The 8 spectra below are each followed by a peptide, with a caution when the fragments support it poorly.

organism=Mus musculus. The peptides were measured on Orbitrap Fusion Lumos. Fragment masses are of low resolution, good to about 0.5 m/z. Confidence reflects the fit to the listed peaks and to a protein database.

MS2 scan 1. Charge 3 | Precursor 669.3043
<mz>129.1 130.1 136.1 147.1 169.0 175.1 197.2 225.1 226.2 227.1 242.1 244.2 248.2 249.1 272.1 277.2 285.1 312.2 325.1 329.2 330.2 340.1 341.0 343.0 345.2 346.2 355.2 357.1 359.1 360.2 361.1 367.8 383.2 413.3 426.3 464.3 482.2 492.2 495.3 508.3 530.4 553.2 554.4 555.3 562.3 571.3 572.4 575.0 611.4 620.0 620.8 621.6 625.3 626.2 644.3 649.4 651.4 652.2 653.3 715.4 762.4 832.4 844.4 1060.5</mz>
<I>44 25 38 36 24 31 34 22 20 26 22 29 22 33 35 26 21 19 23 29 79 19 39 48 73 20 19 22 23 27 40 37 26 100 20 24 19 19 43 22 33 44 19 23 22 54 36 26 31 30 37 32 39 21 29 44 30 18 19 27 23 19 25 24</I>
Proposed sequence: GRDPS[Phospho]PGLSSQEANGQPTK [confident, 98%]
Bonds covered: 8 of 18
Observed mass: 2004.891 Da
Labelled peaks: y1 at 147.1 | y2 at 248.2 | y3 at 345.2 | y6 at 644.3 | y7 at 715.4 | y8 at 844.4 | b3 at 329.2 | b4 at 426.3 | y1-H2O at 129.1 | b3-NH3 at 312.2 | b5-H3PO4 at 495.3 | b7-H3PO4 at 649.4 | b7-H3PO4++ at 325.1 | b8-H3PO4 at 762.4 | a8 at 832.4 | y5 or y10++ at 530.4

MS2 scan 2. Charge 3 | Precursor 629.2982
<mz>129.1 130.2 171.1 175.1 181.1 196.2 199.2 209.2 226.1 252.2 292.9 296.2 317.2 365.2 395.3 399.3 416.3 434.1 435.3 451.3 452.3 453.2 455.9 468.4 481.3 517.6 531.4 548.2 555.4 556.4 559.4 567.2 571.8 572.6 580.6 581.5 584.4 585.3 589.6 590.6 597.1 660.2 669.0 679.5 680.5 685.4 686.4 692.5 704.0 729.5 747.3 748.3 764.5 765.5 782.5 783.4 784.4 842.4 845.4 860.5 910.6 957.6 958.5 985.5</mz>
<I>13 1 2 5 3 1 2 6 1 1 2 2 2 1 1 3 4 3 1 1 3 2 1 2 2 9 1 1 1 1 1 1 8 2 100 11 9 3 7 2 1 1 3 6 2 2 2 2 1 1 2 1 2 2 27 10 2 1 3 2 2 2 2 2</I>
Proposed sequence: unknown
Observed mass: 1884.873 Da

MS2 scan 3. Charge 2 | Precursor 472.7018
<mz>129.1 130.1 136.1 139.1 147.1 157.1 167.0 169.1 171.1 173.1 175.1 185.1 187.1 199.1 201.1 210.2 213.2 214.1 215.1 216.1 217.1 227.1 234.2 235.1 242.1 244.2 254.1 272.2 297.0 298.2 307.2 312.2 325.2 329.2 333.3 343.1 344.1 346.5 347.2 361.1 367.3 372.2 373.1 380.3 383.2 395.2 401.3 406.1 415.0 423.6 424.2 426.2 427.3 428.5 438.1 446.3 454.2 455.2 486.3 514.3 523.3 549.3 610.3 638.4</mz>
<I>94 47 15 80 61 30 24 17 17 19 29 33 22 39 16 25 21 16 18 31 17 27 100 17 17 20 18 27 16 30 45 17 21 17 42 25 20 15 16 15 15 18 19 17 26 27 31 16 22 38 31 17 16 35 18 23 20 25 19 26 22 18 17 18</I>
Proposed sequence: S[Phospho]DSELVSK [tentative, 60%]; or SDS[Phospho]ELVSK [doubtful, 35%]
The doubt is over which residue is modified.
Observed mass: 943.389 Da
Labelled peaks (best match): y1 at 147.1 | y2 at 234.2 | y3 at 333.3 | y4 at 446.3 | y1-H2O at 129.1 | b2-H3PO4 at 185.1 | b3-H3PO4 at 272.2 | b4-H3PO4 at 401.3 | b5-H3PO4 at 514.3 | prec-H3PO4++ at 423.6

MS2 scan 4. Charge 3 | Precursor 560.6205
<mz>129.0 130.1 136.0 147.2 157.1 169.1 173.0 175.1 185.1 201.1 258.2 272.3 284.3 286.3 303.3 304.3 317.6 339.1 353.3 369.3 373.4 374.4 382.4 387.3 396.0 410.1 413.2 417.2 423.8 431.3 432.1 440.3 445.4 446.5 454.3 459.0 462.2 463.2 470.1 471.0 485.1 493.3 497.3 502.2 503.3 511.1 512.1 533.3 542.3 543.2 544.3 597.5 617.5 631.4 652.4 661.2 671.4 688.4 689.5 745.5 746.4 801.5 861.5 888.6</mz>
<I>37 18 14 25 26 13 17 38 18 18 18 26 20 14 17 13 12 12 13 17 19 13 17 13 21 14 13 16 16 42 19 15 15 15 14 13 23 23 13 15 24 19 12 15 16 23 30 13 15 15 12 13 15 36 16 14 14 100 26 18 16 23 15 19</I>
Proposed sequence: KKS[Phospho]PSSPSLGSLQQR [tentative, 55%]; or KKSPSS[Phospho]PSLGSLQQR [doubtful, 30%]; or KKSPS[Phospho]SPSLGSLQQR [doubtful, 10%]
The doubt is over which residue is modified.
Observed mass: 1678.840 Da
Labelled peaks (best match): y1 at 175.1 | y2 at 303.3 | y3 at 431.3 | y4 at 544.3 | y5 at 631.4 | y6 at 688.4 | y7 at 801.5 | y8 at 888.6 | b2++ at 129.0 | b8++ at 440.3 | y6-NH3 at 671.4 | b4-H2O at 503.3 | b6-H3PO4 at 597.5 | b8-H2O at 861.5 | y9++ or a4 at 493.3

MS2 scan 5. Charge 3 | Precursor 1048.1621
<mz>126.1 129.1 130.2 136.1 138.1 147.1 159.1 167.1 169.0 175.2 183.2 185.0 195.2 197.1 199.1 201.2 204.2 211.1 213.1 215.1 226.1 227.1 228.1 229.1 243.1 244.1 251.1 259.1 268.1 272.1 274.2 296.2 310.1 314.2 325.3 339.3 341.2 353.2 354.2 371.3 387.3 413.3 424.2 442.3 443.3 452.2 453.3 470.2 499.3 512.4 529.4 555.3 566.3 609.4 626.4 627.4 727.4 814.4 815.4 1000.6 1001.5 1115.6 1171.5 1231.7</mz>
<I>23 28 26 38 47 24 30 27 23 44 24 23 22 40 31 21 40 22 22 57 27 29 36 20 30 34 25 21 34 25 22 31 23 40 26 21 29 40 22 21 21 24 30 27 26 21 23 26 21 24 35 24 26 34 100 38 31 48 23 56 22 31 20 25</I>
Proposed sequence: no peptide assigned
Observed mass: 3141.464 Da

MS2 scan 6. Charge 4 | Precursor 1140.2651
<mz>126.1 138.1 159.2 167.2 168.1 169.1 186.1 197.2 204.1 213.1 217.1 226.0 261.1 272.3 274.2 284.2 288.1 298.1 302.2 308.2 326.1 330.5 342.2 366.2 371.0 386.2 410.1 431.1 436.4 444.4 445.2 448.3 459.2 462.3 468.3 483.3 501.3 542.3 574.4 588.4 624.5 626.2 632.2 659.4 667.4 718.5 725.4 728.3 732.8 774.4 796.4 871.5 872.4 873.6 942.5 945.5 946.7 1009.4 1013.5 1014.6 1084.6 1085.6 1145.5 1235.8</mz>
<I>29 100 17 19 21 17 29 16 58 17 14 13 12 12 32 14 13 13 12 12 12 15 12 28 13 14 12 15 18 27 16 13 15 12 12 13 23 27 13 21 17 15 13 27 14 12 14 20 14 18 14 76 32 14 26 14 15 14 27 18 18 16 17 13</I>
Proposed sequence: unknown
Observed mass: 4557.031 Da

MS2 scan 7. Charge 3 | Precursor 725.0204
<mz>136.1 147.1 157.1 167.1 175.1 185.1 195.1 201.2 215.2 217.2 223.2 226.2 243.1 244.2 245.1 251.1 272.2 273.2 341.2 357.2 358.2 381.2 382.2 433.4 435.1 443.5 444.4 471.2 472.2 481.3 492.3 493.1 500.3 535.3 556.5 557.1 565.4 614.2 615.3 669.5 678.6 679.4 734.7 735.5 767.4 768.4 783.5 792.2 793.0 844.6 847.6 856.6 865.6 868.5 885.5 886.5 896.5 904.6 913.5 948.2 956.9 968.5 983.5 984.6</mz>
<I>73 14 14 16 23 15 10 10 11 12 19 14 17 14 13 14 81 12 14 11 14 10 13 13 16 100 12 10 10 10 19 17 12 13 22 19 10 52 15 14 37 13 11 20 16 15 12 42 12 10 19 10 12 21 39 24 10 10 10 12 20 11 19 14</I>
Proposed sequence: YSNQNLEDLIPPRPPS[Phospho]PR [confident, 99%]
Bonds covered: 5 of 17
Observed mass: 2172.039 Da
Labelled peaks: y1 at 175.1 | y2 at 272.2 | y7 at 886.5 | y8 at 983.5 | y8++ at 492.3 | b2 at 251.1 | y1-H2O at 157.1 | y3-H3PO4 at 341.2 | y5-H3PO4 at 535.3 | y8-H3PO4 at 885.5 | y10-H3PO4++ at 556.5 | y11-H3PO4++ at 614.2 | y12-H3PO4++ at 678.6 | y14-H3PO4++ at 792.2 | a2 at 223.2 | y8-H3PO4++ or y7++ at 443.5 | Imm-Y at 136.1 | y8 isotope at 984.6

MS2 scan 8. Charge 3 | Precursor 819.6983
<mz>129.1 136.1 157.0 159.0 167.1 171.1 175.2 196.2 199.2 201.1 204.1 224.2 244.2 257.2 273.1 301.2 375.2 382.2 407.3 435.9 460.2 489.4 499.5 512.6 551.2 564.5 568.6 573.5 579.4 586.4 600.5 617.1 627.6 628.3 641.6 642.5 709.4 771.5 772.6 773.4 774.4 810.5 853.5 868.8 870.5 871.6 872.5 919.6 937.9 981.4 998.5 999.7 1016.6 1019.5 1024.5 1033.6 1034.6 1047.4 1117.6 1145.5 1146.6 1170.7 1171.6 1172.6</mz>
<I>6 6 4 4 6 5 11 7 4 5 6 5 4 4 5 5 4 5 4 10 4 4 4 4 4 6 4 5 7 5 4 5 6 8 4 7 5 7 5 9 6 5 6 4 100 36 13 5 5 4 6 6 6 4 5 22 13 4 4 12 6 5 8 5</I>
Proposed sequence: TS[Phospho]PMSHSFANFHYPGVQNLSR [leaning, 80%]; or T[Phospho]SPMSHSFANFHYPGVQNLSR [doubtful, 10%]; or TSPMS[Phospho]HSFANFHYPGVQNLSR [doubtful, 5%]
The doubt is over which residue is modified.
Observed mass: 2456.073 Da
Labelled peaks (best match): y1 at 175.2 | y3 at 375.2 | y4 at 489.4 | y7 at 773.4 | y8 at 870.5 | y8++ at 435.9 | y9 at 1033.6 | y10 at 1170.7 | y8-NH3 at 853.5 | b2-H3PO4 at 171.1 | Imm-Y at 136.1 | y7 isotope at 774.4 | y9 isotope at 1034.6